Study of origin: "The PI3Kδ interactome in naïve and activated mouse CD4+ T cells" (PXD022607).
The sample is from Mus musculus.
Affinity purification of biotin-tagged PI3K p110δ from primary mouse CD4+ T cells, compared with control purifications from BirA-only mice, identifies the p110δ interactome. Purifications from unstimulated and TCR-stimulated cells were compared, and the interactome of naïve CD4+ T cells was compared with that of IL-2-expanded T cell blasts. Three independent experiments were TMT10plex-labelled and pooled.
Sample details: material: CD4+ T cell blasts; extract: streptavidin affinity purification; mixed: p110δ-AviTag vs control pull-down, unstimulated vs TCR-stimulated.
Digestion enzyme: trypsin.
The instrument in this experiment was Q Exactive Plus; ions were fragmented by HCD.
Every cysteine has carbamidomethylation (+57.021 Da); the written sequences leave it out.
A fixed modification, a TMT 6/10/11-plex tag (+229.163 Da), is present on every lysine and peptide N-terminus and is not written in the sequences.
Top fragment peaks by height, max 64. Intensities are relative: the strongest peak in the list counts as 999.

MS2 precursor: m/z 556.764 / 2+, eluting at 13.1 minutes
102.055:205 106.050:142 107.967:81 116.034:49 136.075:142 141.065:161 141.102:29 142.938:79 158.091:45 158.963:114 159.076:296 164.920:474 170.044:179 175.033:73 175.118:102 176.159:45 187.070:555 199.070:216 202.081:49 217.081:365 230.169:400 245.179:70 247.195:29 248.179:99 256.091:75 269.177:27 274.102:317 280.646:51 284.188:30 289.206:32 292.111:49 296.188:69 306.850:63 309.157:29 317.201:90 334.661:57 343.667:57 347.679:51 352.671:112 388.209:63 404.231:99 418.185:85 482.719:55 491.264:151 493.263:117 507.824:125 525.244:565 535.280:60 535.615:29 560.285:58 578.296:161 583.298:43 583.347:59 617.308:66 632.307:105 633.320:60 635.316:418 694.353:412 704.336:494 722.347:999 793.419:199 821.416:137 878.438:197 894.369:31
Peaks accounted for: y1 +S at 106.050, y3 +GE at 292.111, b1 +S at 317.201, b2 +S at 404.231, b3 +S at 491.264, b4 +S at 578.296, b5 +G at 635.316, b6 +S at 722.347, b7 +V at 821.416, b8 +G at 878.438, y2-H2O at 217.081, y3-H2O at 274.102, b4-H2O at 560.285, b5-H2O at 617.308, b6-H2O at 704.336, a1 at 289.206, a6 at 694.353, a7 at 793.419, E immonium at 102.055, tag ion at 230.169
Putative peptide: SSSSGSVGES (firm, 99%)
Modified residues: only the fixed ones
Molecular formula: C40[13C]4H74N11[15N]O21
Theoretical neutral mass: 1111.5196 Da
Share of listed intensity explained: 50%
Source protein: Keratin, type I cytoskeletal 10 (KRT10, P13645)
Protein positions: 568-577
Protein's organism: Homo sapiens